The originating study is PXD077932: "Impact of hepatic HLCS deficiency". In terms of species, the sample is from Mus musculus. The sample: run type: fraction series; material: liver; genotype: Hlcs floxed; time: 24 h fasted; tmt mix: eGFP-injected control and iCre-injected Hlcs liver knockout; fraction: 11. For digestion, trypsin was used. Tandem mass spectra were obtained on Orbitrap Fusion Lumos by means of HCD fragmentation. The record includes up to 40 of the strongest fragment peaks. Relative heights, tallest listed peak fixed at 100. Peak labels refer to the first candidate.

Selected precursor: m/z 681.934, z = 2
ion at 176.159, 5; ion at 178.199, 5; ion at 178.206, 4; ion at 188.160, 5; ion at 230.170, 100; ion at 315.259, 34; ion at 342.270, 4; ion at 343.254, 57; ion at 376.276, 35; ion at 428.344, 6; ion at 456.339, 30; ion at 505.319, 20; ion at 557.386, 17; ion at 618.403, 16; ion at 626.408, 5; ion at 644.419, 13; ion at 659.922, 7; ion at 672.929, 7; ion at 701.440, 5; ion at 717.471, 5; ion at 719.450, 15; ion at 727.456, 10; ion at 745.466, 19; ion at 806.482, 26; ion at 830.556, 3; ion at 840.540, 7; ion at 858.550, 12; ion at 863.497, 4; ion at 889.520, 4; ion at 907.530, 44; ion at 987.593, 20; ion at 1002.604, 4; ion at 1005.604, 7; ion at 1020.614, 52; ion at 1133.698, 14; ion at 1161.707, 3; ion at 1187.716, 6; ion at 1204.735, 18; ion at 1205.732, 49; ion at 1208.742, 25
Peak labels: y1 376.276; y2 505.319; y3 618.403; y4 719.450; y5 806.482; y6 907.530; y7 1020.614; b1 343.254; b2 456.339; b3 557.386; b4 644.419; b5 745.466; b6 858.550; b7 987.593; y4-H2O 701.440; y6-H2O 889.520; y7-H2O 1002.604; b4-H2O 626.408; b5-H2O 727.456; b6-H2O 840.540; a1 315.259; a2 428.344; a5 717.471; a6 830.556; precursor-H2O 2+ 672.929; tag ion 230.170
Leading candidate: (+229.16)-IITSTLEK(+229.16), 0.99
Elemental formula: C56[13C]8H113N11[15N]2O18
Theoretical neutral mass: 1361.8536 Da
Cleavages seen: 7 of 7
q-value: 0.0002
Protein's organism: Mus musculus
Precursor neutral mass: 1361.853 Da
Stretches of unproven order: none